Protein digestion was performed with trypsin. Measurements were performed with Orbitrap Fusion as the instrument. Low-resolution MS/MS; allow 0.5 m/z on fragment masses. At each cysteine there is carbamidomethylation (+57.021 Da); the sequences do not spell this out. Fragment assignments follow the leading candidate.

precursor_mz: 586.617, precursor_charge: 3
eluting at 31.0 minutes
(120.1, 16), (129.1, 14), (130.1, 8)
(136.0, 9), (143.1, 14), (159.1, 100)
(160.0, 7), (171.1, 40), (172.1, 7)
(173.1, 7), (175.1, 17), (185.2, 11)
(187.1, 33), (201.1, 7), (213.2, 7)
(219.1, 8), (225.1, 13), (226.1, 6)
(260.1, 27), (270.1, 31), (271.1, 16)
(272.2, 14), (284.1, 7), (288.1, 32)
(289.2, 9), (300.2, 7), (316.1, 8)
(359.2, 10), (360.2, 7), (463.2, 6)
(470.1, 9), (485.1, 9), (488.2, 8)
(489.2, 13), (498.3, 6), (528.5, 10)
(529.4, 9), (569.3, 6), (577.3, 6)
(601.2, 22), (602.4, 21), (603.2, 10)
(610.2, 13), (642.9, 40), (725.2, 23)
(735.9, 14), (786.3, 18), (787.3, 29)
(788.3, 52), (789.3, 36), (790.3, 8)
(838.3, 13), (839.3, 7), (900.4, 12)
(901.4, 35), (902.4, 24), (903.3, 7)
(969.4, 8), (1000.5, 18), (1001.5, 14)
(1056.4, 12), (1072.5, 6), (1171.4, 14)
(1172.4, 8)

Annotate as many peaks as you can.
120.1: imm. F, 159.1: imm. W, 175.1: y1, 187.1: b2, 260.1: a3, 270.1: b3-H2O, 288.1: b3, 463.2: y3, 485.1: y7 2+ or y11-H2O 3+, 569.3: b5-H2O, 577.3: y9-H2O 2+, 610.2: y4, 642.9: y10 2+, 725.2: y5, 735.9: y11 2+, 786.3: y12 2+, 838.3: y6, 839.3: y6 M+1, 969.4: y7, 1056.4: y8, 1171.4: y9, 1172.4: y9 M+1

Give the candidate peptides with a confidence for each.
SVTWLDSMLDFCKR
Match probability: 0.99

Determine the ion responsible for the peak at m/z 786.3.
Peak m/z 786.3 -> y12 2+: the last 12 residues (TWLDSMLDFCKR), charge 2+.

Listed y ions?
y1, y3, y4, y5, y6, y7, y8, y9, y10, y11 and y12.